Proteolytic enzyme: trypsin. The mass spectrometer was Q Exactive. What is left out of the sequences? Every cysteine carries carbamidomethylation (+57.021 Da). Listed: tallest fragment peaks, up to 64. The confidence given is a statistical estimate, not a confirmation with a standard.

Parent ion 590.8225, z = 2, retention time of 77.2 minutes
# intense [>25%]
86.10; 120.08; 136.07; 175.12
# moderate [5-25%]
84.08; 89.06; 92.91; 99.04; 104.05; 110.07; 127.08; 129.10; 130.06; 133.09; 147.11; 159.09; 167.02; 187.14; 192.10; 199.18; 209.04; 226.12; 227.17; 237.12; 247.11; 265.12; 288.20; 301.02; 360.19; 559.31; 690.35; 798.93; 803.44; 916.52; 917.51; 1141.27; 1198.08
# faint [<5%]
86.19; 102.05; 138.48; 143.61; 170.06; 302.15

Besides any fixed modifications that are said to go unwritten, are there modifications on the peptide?
No, none to report.

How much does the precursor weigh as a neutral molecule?
1179.630 Da, where the mass equals 2 times (m/z − 1.00728).

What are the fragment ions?
86.10: imm(L/I), 104.05: imm(M), 136.07: imm(Y), 175.12: y1, 199.18: int IL-28, 227.17: int IL, 237.12: a2, 247.11: b2-18, 265.12: b2, 360.19: b3-18, 559.31: y5, 690.35: y6, 803.44: y7, 916.52: y8

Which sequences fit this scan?
YTILMGLVDR, confident

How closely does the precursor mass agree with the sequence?
A theoretical m/z of 590.8234 puts the error at -1.5 ppm.

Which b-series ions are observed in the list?
b2.

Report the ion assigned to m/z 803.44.
For m/z 803.44, the assignment is y7: the last 7 residues (LMGLVDR), charge 1+.